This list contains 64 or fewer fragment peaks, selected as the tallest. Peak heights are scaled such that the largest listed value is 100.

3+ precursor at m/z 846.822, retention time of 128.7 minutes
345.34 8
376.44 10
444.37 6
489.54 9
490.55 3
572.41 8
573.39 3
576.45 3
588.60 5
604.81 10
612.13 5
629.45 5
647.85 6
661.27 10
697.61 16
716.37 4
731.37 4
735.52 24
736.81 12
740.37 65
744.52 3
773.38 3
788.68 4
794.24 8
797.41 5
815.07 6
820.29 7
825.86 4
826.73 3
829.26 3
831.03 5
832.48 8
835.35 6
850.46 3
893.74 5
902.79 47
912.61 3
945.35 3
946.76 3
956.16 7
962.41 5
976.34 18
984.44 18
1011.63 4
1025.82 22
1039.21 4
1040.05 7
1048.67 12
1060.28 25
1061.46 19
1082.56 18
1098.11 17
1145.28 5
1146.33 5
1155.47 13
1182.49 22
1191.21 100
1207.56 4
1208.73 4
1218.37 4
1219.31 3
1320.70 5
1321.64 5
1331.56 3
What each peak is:
* 345.34 = b1
* 376.44 = y1
* 444.37 = b2
* 489.54 = y2
* 490.55 = y2 M+1
* 572.41 = b3
* 573.39 = b3 M+1
* 588.60 = y3
* 604.81 = y6^2
* 629.45 = b4
* 661.27 = y7^2
* 716.37 = b5
* 735.52 = y4
* 740.37 = y9^2
* 902.79 = b13^2
* 976.34 = b14^2
* 984.44 = y14^2
* 1025.82 = b15^2
* 1082.56 = b16^2
* 1098.11 = y16^2
Peptide candidates:
1. [+229.1629]-DVQGSTQDSAIK[+229.1629]DFVLK[+229.1629] (90%)
Mods: a TMT 6/10/11-plex tag on the N-terminus, a TMT 6/10/11-plex tag on K12 and a TMT 6/10/11-plex tag on K17
Formula: C104[13C]12H191N24[15N]3O35
Bonds covered: 12 of 16
From protein: Protein disulfide-isomerase A4 (PDIA4, P13667)
Location: 375-391
Termini: one end was not made by the enzyme
Order not fixed by the main ion series: T6-D8, S9-A10, K12-D13

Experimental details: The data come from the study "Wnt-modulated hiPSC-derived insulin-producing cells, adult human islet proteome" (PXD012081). Biological source: Homo sapiens. Recorded for this sample: run type: fraction series; material: hiPSC-derived pancreatic endocrine cells and adult pancreatic islets (mixed in TMT pool); extract: basic pH reversed-phase peptide fraction. Protein cleavage by trypsin. Acquired on Orbitrap Fusion with CID. The fragment scans are low resolution (about ±0.5 m/z).